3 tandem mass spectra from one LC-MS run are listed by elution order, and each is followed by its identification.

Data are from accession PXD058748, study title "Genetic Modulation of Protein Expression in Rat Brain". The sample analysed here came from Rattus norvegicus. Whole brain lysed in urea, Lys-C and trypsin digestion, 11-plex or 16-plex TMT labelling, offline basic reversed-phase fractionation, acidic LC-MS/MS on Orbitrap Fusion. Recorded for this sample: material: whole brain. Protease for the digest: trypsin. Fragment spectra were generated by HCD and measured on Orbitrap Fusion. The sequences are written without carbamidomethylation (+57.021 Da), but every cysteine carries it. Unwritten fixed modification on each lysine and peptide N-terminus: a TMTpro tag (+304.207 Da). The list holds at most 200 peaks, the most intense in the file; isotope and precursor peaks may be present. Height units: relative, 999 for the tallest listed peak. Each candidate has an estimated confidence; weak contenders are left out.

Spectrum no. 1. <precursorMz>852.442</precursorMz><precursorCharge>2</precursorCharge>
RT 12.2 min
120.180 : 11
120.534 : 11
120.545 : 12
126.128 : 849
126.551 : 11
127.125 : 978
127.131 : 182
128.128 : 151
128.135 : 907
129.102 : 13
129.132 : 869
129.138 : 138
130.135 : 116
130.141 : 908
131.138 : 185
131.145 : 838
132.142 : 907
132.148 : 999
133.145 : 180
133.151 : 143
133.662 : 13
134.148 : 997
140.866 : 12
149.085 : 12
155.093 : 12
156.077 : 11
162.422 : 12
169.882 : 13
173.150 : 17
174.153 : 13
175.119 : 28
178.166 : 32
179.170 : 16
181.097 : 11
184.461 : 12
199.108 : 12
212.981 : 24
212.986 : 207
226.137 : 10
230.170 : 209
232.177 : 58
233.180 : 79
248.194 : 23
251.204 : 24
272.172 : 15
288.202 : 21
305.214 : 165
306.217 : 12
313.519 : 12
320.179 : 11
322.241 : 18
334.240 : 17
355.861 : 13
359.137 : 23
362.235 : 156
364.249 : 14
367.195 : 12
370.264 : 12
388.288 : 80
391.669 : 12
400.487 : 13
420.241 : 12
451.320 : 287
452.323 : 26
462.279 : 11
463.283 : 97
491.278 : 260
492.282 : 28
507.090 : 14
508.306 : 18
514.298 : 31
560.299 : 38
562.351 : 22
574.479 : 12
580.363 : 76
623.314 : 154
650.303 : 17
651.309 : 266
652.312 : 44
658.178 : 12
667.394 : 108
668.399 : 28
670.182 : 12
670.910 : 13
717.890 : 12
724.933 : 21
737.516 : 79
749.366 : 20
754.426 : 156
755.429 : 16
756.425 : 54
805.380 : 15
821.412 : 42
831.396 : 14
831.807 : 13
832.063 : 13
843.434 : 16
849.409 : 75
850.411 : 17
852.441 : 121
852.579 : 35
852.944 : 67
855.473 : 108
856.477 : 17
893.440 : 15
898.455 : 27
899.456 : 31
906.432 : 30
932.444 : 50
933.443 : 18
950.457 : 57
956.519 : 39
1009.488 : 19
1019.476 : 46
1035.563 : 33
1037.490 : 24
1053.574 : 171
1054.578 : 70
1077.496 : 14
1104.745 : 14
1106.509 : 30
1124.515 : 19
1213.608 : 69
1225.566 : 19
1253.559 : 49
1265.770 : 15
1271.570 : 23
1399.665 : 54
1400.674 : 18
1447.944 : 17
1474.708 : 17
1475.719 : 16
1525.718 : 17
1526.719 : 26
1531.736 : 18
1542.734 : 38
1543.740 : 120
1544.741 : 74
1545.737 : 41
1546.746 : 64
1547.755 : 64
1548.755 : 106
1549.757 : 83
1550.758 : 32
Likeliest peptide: GECPTTSSEK
Match confidence: near certain, 99%
Elemental formula: C58[13C]14H120N14[15N]4O26S
Theoretical neutral mass: 1702.8693 Da
Matched peaks: 126.128 (reporter) | 127.125 (reporter) | 127.131 (reporter) | 128.128 (reporter) | 128.135 (reporter) | 129.132 (reporter) | 129.138 (reporter) | 130.135 (reporter) | 130.141 (reporter) | 131.138 (reporter) | 131.145 (reporter) | 132.142 (reporter) | 132.148 (reporter) | 133.145 (reporter) | 133.151 (reporter) | 134.148 (reporter) | 181.097 (int PT-H2O) | 199.108 (int PT) | 305.214 (intact tag) | 306.217 (intact tag isotope) | 334.240 (a1+) | 359.137 (int CPT) | 362.235 (b1+) | 451.320 (y1+) | 452.323 (y1+ isotope) | 463.283 (a2+) | 491.278 (b2+) | 492.282 (b2+ isotope) | 562.351 (y2-H2O+) | 580.363 (y2+) | 623.314 (a3+) | 651.309 (b3+) | 652.312 (b3+ isotope) | 667.394 (y3+) | 668.399 (y3+ isotope) | 754.426 (y4+) | 755.429 (y4+ isotope) | 821.412 (a5+) | 831.396 (b5-H2O+) | 843.434 (precursor-H2O++) | 849.409 (b5+) | 850.411 (b5+ isotope) | 852.441 (precursor++) | 852.944 (precursor++ isotope) | 855.473 (y5+) | 856.477 (y5+ isotope) | 932.444 (b6-H2O+) | 933.443 (b6-H2O+ isotope) | 950.457 (b6+) | 956.519 (y6+) | 1009.488 (a7+) | 1019.476 (b7-H2O+) | 1035.563 (y7-H2O+) | 1037.490 (b7+) | 1053.574 (y7+) | 1054.578 (y7+ isotope) | 1106.509 (b8-H2O+) | 1124.515 (b8+) | 1213.608 (y8+) | 1225.566 (a9+) | 1253.559 (b9+)

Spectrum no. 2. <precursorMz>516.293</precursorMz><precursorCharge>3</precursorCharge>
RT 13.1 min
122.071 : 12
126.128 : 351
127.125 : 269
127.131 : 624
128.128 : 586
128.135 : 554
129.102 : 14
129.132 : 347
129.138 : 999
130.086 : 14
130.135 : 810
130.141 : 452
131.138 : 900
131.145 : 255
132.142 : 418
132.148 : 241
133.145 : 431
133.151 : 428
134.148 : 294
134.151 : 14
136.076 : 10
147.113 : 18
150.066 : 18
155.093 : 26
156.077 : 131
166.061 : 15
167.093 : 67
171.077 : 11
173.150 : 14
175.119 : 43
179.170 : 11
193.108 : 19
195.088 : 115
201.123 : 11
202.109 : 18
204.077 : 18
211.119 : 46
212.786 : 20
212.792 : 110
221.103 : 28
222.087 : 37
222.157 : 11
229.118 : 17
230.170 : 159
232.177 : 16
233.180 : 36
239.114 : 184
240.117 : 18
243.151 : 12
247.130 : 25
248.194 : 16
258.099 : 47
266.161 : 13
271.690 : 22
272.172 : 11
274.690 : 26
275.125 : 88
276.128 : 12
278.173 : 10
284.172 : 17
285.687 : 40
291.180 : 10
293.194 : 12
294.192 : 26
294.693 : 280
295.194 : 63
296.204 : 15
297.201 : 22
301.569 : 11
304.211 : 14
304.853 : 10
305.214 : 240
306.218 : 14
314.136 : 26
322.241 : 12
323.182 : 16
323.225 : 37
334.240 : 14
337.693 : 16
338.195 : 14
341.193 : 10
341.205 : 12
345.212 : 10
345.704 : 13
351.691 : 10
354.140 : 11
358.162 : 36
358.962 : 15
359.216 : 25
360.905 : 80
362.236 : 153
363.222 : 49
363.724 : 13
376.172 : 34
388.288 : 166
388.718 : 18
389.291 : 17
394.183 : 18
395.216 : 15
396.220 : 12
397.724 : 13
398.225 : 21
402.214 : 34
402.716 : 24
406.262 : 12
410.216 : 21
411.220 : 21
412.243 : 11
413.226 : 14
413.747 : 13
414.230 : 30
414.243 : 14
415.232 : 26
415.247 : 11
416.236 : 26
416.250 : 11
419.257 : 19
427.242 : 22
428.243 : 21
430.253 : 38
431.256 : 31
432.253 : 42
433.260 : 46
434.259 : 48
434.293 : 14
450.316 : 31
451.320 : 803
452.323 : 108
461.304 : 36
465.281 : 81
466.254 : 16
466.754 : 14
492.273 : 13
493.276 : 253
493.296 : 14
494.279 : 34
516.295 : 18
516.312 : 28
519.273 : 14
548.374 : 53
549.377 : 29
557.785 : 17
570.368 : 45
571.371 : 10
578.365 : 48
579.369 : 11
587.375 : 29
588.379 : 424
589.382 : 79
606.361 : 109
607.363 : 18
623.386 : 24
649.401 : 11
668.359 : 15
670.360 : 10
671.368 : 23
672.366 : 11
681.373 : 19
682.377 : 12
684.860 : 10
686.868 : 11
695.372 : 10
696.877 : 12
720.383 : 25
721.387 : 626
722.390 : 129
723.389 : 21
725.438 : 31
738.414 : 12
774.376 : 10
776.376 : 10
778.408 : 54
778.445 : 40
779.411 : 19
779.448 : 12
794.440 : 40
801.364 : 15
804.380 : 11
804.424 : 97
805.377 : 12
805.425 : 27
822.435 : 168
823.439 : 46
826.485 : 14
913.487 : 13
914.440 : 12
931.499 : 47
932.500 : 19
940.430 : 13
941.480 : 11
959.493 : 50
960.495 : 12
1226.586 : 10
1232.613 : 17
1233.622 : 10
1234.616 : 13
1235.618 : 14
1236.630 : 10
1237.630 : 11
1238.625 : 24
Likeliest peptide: GMLDTHHK
Match confidence: near certain, 99%
Elemental formula: C55[13C]14H113N15[15N]4O18S
Theoretical neutral mass: 1545.8583 Da
Matched peaks: 126.128 (reporter) | 127.125 (reporter) | 127.131 (reporter) | 128.128 (reporter) | 128.135 (reporter) | 129.132 (reporter) | 129.138 (reporter) | 130.135 (reporter) | 130.141 (reporter) | 131.138 (reporter) | 131.145 (reporter) | 132.142 (reporter) | 132.148 (reporter) | 133.145 (reporter) | 133.151 (reporter) | 134.148 (reporter) | 134.151 (reporter) | 201.123 (int LD-CO) | 211.119 (int TH-CO) | 221.103 (int TH-H2O) | 229.118 (int LD) | 239.114 (int TH) | 240.117 (int TH isotope) | 247.130 (int HH-CO) | 275.125 (int HH) | 276.128 (int HH isotope) | 294.693 (y2++) | 295.194 (y2++ isotope) | 305.214 (intact tag) | 306.218 (intact tag isotope) | 334.240 (a1+) | 354.140 (int DTH) | 358.162 (int THH-H2O) | 362.236 (b1+) | 363.222 (y3++) | 363.724 (y3++ isotope) | 376.172 (int THH) | 413.747 (y4++) | 434.293 (y1-NH3+) | 451.320 (y1+) | 452.323 (y1+ isotope) | 465.281 (a2+) | 493.276 (b2+) | 494.279 (b2+ isotope) | 516.295 (precursor+++) | 570.368 (y2-H2O+) | 571.371 (y2-H2O+ isotope) | 578.365 (a3+) | 579.369 (a3+ isotope) | 588.379 (y2+) | 589.382 (y2+ isotope) | 606.361 (b3+) | 607.363 (b3+ isotope) | 721.387 (b4+) | 722.390 (b4+ isotope) | 723.389 (b4+ 2nd isotope) | 725.438 (y3+) | 794.440 (a5+) | 804.424 (b5-H2O+) | 805.425 (b5-H2O+ isotope) | 822.435 (b5+) | 823.439 (b5+ isotope) | 826.485 (y4+) | 931.499 (a6+) | 932.500 (a6+ isotope) | 941.480 (b6-H2O+) | 959.493 (b6+) | 960.495 (b6+ isotope)

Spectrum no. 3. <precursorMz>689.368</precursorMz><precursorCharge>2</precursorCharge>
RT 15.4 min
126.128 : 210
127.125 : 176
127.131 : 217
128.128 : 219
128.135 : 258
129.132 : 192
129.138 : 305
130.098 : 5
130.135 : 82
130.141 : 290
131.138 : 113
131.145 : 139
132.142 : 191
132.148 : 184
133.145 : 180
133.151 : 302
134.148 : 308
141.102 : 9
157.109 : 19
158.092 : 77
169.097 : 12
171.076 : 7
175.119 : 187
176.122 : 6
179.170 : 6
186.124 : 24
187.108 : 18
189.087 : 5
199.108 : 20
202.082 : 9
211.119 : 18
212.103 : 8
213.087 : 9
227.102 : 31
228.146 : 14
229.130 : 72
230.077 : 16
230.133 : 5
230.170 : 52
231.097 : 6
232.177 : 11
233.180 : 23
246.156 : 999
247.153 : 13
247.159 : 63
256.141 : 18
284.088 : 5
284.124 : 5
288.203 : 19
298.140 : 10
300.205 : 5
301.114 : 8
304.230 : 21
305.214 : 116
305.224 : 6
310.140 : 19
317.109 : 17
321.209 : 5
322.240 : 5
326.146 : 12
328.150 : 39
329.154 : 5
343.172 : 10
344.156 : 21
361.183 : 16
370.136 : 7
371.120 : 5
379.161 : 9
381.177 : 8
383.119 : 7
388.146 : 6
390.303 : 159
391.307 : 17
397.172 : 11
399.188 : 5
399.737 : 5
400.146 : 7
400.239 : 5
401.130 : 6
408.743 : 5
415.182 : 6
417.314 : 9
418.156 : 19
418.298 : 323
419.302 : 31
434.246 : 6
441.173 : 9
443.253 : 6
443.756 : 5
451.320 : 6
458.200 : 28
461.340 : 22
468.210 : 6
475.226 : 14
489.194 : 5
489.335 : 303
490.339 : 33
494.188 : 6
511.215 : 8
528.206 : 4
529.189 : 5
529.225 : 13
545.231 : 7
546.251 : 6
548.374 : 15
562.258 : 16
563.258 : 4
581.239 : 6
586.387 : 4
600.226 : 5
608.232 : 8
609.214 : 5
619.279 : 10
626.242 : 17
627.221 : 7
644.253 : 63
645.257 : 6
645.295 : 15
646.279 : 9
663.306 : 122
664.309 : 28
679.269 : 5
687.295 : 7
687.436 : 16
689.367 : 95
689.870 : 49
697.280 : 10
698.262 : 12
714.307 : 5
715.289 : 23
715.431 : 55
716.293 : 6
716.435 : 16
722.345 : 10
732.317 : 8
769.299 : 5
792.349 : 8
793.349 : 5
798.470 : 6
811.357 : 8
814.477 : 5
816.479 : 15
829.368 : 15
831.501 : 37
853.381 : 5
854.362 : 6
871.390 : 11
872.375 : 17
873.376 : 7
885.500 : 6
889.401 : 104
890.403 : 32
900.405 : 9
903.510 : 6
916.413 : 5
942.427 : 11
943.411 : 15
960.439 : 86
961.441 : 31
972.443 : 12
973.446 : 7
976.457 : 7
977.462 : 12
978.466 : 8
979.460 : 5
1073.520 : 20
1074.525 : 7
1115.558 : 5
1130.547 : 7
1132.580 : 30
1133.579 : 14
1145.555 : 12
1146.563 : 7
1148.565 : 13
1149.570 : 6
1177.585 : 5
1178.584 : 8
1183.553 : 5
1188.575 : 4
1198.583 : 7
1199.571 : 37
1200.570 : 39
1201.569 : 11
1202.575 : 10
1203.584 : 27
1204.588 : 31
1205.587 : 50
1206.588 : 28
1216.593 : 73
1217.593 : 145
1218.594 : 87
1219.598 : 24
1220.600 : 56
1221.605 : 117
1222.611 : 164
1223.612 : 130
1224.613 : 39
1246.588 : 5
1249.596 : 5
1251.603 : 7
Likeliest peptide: LAPETSNDAR
Match confidence: near certain, 99%
Elemental formula: C51[13C]7H97N15[15N]2O21
Theoretical neutral mass: 1376.7220 Da
Matched peaks: 126.128 (reporter) | 127.125 (reporter) | 127.131 (reporter) | 128.128 (reporter) | 128.135 (reporter) | 129.132 (reporter) | 129.138 (reporter) | 130.135 (reporter) | 130.141 (reporter) | 131.138 (reporter) | 131.145 (reporter) | 132.142 (reporter) | 132.148 (reporter) | 133.145 (reporter) | 133.151 (reporter) | 134.148 (reporter) | 141.102 (int AP-CO) | 157.109 (y1-H2O+) | 158.092 (y1-NH3+) | 169.097 (int AP) | 171.076 (int TS-H2O) | 175.119 (y1+) | 176.122 (y1+ isotope) | 189.087 (int TS) | 199.108 (int PE-CO) | 202.082 (int SN) | 213.087 (int ET-H2O) | 227.102 (int PE) | 228.146 (y2-H2O+) | 229.130 (y2-NH3+) | 230.077 (int ND) | 230.133 (y2-NH3+ isotope) | 231.097 (int ET) | 246.156 (y2+) | 247.159 (y2+ isotope) | 298.140 (int APE) | 301.114 (int NDA) | 305.214 (intact tag) | 310.140 (int PET-H2O) | 317.109 (int SND) | 328.150 (int PET) | 329.154 (int PET isotope) | 343.172 (y3-H2O+) | 344.156 (y3-NH3+) | 361.183 (y3+) | 388.146 (int SNDA) | 390.303 (a1+) | 391.307 (a1+ isotope) | 399.188 (int APET) | 415.182 (int PETS) | 418.156 (int TSND) | 418.298 (b1+) | 419.302 (b1+ isotope) | 458.200 (y4-NH3+) | 461.340 (a2+) | 475.226 (y4+) | 489.335 (b2+) | 490.339 (b2+ isotope) | 529.225 (int PETSN) | 545.231 (y5-NH3+) | 562.258 (y5+) | 563.258 (y5+ isotope) | 586.387 (b3+) | 644.253 (int PETSND) | 645.257 (int PETSND isotope) | 645.295 (y6-H2O+) | 646.279 (y6-NH3+) | 663.306 (y6+) | 664.309 (y6+ isotope) | 687.436 (a4+) | 689.367 (precursor++) | 689.870 (precursor++ isotope) | 715.431 (b4+) | 716.435 (b4+ isotope) | 792.349 (y7+) | 793.349 (y7+ isotope) | 798.470 (b5-H2O+) | 816.479 (b5+) | 871.390 (y8-H2O+) | 872.375 (y8-NH3+) | 873.376 (y8-NH3+ isotope) | 885.500 (b6-H2O+) | 889.401 (y8+) | 890.403 (y8+ isotope) | 903.510 (b6+) | 942.427 (y9-H2O+) | 943.411 (y9-NH3+) | 960.439 (y9+) | 961.441 (y9+ isotope) | 1115.558 (b8-NH3+) | 1132.580 (b8+) | 1133.579 (b8+ isotope)